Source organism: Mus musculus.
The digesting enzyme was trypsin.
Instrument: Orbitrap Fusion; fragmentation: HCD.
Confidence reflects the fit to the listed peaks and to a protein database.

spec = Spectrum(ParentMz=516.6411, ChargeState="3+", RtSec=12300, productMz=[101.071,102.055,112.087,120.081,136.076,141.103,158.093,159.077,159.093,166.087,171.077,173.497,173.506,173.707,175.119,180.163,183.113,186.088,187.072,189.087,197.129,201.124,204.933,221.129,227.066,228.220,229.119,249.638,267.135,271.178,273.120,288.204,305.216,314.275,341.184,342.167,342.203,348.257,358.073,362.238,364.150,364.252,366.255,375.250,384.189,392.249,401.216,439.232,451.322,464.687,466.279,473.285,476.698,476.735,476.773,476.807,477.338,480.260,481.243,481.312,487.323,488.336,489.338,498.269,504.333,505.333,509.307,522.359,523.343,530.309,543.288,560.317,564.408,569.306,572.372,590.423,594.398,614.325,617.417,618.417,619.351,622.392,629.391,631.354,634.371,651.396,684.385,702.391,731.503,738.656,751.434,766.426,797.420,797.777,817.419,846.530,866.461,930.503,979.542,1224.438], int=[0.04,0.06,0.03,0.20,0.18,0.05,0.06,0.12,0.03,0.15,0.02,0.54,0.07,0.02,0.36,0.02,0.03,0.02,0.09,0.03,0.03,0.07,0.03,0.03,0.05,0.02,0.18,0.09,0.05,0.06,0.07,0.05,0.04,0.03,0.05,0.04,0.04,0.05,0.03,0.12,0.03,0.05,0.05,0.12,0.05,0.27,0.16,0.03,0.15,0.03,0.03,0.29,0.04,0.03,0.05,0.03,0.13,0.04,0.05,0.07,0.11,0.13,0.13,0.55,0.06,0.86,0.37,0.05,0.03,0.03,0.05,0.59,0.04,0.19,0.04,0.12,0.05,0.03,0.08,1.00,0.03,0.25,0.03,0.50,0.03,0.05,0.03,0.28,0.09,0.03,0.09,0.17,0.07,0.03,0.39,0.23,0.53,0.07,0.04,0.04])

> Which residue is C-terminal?
Arginine (R)

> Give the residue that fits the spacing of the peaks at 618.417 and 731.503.
Measured gap 113.086 versus residue mass 113.084: a match to leucine or isoleucine (L/I).

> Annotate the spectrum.
y1 175.119
y2 288.204
y4 473.285
y5 560.317
y6 631.354
y7 702.391
y8 817.419
y9 930.503
b1 392.249
b2 505.333
b3 618.417
b4 731.503
b5 846.530
y1-NH3 158.093
y2-NH3 271.178
y5-NH3 543.288
y6-NH3 614.325
y7-H2O 684.385
b2-H2O 487.323
a1 364.252
a2 477.338
a3 590.423
internal-AS 159.077
internal-GQ 186.088
internal-DA 187.072
internal-LD-CO 201.124
internal-LD 229.119
internal-SGQ 273.120
internal-LLD 342.203
immonium Q 101.071
immonium R-NH3 112.087
intact tag 305.216

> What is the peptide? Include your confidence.
  [TMTpro]-SLLLDAASGQLR	almost certain, 99%

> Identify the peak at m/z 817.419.
The signal at m/z 817.419 corresponds to y8, namely the last 8 residues (DAASGQLR), charge 1+.